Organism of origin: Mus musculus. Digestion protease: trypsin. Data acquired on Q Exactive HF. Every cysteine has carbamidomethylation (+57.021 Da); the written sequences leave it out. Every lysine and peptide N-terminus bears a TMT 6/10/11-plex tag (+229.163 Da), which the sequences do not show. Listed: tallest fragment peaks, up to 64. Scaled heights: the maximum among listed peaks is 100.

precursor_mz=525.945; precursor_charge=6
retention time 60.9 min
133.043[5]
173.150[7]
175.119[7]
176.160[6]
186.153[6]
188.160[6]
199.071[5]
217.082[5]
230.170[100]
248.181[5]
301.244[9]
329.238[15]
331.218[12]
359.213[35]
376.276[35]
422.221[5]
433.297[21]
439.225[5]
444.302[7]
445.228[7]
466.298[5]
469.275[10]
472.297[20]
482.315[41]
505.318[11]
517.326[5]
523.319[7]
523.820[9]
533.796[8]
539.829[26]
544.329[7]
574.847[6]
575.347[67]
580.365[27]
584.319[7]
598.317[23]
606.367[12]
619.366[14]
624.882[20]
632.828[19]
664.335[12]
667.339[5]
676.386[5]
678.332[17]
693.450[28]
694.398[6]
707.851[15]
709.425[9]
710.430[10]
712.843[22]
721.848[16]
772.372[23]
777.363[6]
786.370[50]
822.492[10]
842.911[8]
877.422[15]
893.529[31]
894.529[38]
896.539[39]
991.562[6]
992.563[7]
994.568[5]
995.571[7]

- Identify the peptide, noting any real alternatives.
  VHTVRDEECSELSMVADKTEK [0.99]

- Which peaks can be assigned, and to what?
  tag ion = 230.170 | y(6)++ = 575.347 | b(11)++ = 786.370 | y(4)++ = 482.315 | y(1) = 376.276 | y(5)++ = 539.829 | b(8)++ = 598.317 | b(10)-H2O++ = 712.843 | y(7)++ = 624.882 | b(9)++ = 678.332 | b(10)++ = 721.848 | b(13)-H2O++ = 877.422 | b(1) = 329.238 | y(3) = 606.367 | y(2) = 505.318 | b(6)++ = 469.275 | a(1) = 301.244 | b(12)++ = 842.911 | b(7)++ = 533.796 | ADK internal = 544.329 | b(11)-H2O++ = 777.363 | SE-H2O internal = 199.071 | b(2) = 466.298 | SE internal = 217.082 | C(cam) immonium = 133.043

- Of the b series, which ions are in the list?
  b1, b2, b6, b7, b8, b9, b10, b11 and b12.

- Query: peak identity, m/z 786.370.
  The signal at m/z 786.370 corresponds to b(11)++, namely the first 11 residues (VHTVRDEECSE), charge 2+.